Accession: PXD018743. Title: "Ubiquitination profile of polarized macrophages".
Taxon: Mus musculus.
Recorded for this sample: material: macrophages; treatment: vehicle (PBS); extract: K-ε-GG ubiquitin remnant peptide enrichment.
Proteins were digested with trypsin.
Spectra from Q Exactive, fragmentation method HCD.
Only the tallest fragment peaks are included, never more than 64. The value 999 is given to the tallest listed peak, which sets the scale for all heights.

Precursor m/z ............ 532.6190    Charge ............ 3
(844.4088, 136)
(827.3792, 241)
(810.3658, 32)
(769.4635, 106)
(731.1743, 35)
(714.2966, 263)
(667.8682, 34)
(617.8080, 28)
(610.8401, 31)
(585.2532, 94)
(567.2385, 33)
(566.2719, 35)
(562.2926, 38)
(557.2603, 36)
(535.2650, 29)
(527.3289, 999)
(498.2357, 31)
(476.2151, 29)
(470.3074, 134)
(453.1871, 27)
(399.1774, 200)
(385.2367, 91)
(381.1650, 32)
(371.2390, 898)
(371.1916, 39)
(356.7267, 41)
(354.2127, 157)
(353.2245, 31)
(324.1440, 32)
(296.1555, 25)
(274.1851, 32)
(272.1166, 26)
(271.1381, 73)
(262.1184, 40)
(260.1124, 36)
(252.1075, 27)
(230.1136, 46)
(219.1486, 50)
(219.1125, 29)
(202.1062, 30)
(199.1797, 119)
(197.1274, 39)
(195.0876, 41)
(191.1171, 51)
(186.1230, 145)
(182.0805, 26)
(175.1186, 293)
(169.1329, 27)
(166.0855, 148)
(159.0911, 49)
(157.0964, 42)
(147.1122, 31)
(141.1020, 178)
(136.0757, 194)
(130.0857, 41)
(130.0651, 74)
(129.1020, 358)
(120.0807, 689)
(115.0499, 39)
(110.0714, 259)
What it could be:
- FNHWELK(gg)GVPVR (very high)
Mods: a diglycine remnant of ubiquitin on K7
Precursor error: -1.0 ppm
Intensity explained: 75%
Bond coverage: 10 of 11
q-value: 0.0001
Protein match: Bifunctional glutamate/proline--tRNA ligase (Eprs1, Q8CGC7)
Residues: 1355-1366
Observed mass: 1594.835 Da
Stretches of unproven order: F1-N2
Explained peaks:
H immonium: 110.0714
F immonium: 120.0807
int(GV-CO): 129.1020
int(GV): 157.0964
W immonium: 159.0911
int(VP-CO): 169.1329
y1: 175.1186
y3++: 186.1230
int(VP): 197.1274
int(NH): 252.1075
b2: 262.1184
y2: 274.1851
int(HW): 324.1440
y3-NH3: 354.2127
y3: 371.2390
b3-H2O: 381.1650
y6++: 385.2367
b3: 399.1774
int(HWE): 453.1871
y4: 470.3074
y5: 527.3289
b7++: 535.2650
a4: 557.2603
int(HWEL): 566.2719
b4: 585.2532
y10++: 667.8682
b5: 714.2966
y6: 769.4635
b6: 827.3792